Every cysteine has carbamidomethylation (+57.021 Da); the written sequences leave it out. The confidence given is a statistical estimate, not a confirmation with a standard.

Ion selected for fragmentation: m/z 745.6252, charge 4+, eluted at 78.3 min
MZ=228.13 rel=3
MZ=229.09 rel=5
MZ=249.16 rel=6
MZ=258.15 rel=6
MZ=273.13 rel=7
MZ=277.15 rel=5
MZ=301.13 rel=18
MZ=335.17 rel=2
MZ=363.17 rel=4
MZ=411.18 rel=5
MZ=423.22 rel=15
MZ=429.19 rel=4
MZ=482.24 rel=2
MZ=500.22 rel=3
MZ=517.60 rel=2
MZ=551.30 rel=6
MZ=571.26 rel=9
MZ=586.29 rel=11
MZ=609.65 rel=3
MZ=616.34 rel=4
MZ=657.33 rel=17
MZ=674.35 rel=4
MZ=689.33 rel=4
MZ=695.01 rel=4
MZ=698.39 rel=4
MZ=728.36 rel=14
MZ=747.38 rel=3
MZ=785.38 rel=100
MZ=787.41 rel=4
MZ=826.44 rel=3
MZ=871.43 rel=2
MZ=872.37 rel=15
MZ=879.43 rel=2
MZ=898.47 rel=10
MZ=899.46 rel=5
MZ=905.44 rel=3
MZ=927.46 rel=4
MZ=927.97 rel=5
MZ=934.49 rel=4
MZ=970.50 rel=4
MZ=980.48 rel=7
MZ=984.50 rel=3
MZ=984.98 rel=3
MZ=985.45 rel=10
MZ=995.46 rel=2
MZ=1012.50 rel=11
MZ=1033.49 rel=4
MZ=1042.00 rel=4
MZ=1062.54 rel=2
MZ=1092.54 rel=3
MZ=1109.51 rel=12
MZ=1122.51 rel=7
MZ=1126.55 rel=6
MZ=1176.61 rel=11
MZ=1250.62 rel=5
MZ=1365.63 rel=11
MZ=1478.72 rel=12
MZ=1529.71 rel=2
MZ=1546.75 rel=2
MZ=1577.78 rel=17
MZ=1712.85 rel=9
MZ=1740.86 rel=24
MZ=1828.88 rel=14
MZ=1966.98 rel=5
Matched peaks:
* 785.38 = y7
* 1740.86 = b14
* 301.13 = b2
* 1577.78 = b13
* 657.33 = y5
* 872.37 = b7
* 423.22 = y3
* 728.36 = y6
* 1478.72 = b12
* 1109.51 = y10-NH3
* 586.29 = y4
* 1012.50 = y9
* 1365.63 = b11
* 985.45 = b8
* 898.47 = y8
* 571.26 = b5
* 1712.85 = y15-NH3
* 273.13 = a2
* 1122.51 = b9
* 249.16 = internal YL-CO
* 258.15 = y2-H2O
* 1126.55 = y10
* 411.18 = b3-H2O
* 229.09 = internal NN
* 277.15 = internal YL
* 927.46 = b15++
* 429.19 = b3
* 363.17 = internal YQA
* 228.13 = internal LN
* 500.22 = b4
* 984.50 = b16++
Match: HYQAAWDLHKDIVYLNNLGAAYFEK
P(correct): 99%
Competing matches: n/a
Elemental formula: C140H199N35O38 | Calculated monoisotopic mass: 2978.4715 Da | Precursor mass error: +0.1 ppm | Bond coverage: 19 of 24 | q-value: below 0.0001 | Protein: STI1 domain-containing protein (SMACR_01394, A0A8S8ZUE7) | Measured neutral mass: 2978.472 Da

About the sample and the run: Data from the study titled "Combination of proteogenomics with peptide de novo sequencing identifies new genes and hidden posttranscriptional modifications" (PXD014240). Source species: Sordaria macrospora. The sample: strain: R19027 (wild type); genotype: wild type; genome: PRJNA391581; material: mycelium; time: 7 days; medium: BMM liquid medium; method: trypsin digestion, pH 8. Proteins were proteolysed with trypsin.